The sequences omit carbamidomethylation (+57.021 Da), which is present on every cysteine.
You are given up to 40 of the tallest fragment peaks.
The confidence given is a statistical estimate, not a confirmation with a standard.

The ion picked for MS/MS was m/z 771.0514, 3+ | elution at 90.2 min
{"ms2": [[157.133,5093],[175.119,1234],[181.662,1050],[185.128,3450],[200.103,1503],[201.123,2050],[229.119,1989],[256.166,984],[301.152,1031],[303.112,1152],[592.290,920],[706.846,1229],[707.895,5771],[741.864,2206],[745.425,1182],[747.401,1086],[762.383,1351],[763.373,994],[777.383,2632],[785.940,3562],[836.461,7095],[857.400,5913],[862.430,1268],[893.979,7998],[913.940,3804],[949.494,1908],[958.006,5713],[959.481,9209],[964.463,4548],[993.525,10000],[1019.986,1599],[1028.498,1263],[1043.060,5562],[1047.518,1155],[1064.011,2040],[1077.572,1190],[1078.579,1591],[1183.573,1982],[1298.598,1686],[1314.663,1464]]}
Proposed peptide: ALAQTLCAAIDSHPDTELSAAR
Match confidence: 0.99
PTMs: only the fixed ones | Monoisotopic mass: 2310.1274 Da | Share of listed intensity explained: 50% | Backbone bonds with an ion: 13 of 21 | From protein: Polyketide synthetase MbtD (Polyketide synthase) (mbtD, P71719) | Residues: 498-519 | Organism: Mycobacterium tuberculosis | Neutral mass: 2310.132 Da | Order not fixed by the main ion series: A1-L2, A9-I10, S12-H13, T16-A21
Peak labels: 157.133 -> a2, 175.119 -> y1, 185.128 -> b2, 200.103 -> internal AQ, 201.123 -> internal LS, 229.119 -> internal ID, 256.166 -> b3, 301.152 -> internal AQT, 303.112 -> internal CAA, 592.290 -> y11(2+), 741.864 -> y14(2+), 747.401 -> y7, 777.383 -> y15(2+), 857.400 -> y16(2+), 862.430 -> y8, 913.940 -> y17(2+), 959.481 -> y9, 964.463 -> y18(2+), 1019.986 -> y19-NH3(2+), 1028.498 -> y19(2+), 1064.011 -> y20(2+), 1183.573 -> y11, 1298.598 -> y12

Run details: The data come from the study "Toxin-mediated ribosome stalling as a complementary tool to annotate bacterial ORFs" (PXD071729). This one is from Mycobacterium tuberculosis H37Rv. The protein sample was treated with trypsin for digestion. MS instrument: Orbitrap Eclipse.